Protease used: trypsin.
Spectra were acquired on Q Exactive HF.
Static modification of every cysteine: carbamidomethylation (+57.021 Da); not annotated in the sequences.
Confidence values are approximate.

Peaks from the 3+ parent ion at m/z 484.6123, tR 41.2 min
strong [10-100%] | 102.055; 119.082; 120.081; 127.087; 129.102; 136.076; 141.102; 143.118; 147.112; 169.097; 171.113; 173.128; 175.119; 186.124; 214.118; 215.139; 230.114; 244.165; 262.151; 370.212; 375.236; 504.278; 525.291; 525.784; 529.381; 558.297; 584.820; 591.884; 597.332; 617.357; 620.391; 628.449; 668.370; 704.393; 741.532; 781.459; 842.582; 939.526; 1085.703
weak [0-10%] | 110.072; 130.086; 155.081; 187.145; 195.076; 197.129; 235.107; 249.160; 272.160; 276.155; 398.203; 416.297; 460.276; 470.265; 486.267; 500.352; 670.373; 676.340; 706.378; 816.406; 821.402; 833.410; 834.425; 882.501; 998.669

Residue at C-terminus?
K (lysine).

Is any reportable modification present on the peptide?
Nope.

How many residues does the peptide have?
The peptide is 14 residues long.

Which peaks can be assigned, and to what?
147.112 y1, 276.155 y2, 460.276 y4, 597.332 y5, 668.370 y6, 781.459 y7, 882.501 y8, 939.526 y9, 470.265 y9²⁺, 584.820 y11²⁺, 171.113 b2, 129.102 y1-H2O, 130.086 y1-NH3, 525.291 y10-H2O²⁺, 525.784 y10-NH3²⁺, 143.118 a2, 272.160 int. GIT, 102.055 immonium E, 110.072 immonium H

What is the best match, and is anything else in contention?
LGITQGTIAHALEK (prob. 0.99)
Another precursor seems to contribute: NVGPSGVTIVIIRK [z=3] - 214.118 b2, 416.297 y3, 529.381 y4, 628.449 y5, 741.532 y6, 842.582 y7, 998.669 y9, 1085.703 y10